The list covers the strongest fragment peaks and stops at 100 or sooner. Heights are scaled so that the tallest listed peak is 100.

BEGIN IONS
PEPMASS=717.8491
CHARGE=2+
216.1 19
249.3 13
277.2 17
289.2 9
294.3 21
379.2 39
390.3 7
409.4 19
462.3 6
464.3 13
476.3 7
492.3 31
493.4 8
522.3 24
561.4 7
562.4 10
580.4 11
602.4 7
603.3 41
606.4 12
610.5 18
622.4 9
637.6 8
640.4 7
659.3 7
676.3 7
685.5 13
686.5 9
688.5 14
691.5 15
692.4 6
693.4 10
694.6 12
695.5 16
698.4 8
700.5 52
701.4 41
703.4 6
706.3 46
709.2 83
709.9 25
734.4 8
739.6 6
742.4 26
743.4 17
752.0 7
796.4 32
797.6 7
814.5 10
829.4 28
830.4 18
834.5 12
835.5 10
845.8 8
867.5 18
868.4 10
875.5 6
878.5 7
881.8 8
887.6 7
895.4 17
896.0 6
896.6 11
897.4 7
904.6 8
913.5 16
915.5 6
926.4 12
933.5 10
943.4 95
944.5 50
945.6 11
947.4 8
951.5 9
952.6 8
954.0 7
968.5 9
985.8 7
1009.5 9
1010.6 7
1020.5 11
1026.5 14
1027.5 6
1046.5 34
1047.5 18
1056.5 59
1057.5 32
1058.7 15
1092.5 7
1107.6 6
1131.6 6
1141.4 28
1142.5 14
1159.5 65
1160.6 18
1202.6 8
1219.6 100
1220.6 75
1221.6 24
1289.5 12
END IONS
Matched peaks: 294.3: y2+ | 522.3: y4+ | 685.5: y5+ | 742.4: y6+ | 829.4: y7+ | 943.4: y8+ | 1056.5: y9+ | 1219.6: y10+ | 610.5: y10++ | 216.1: b2+ | 379.2: b3+ | 492.3: b4+ | 606.4: b5+ | 693.4: b6+ | 913.5: b8+ | 1026.5: b9+ | 1141.4: b10+ | 1202.6: y10-NH3+ | 676.3: b6-NH3+ | 895.4: b8-H2O+ | 1009.5: b9-NH3+ | 464.3: a4+ | 709.2: parent-H2O++ | 493.4: b4+ isotope | 830.4: y7+ isotope | 944.5: y8+ isotope | 1027.5: b9+ isotope | 1057.5: y9+ isotope | 1142.5: b10+ isotope | 1220.6: y10+ isotope
Hits:
  SQYINSGYLDFK, confident
PTMs: none
Chemical formula: C66H95N15O21
Share of listed intensity explained: 48%
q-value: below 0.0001
Observed mass: 1433.684 Da

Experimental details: Species listed for the study: Bathymodiolus thermophilus and Bathymodiolus azoricus. Sample conditions: material: gill tissue. Protease used: trypsin. Expect fragment mass errors of up to 0.5 m/z.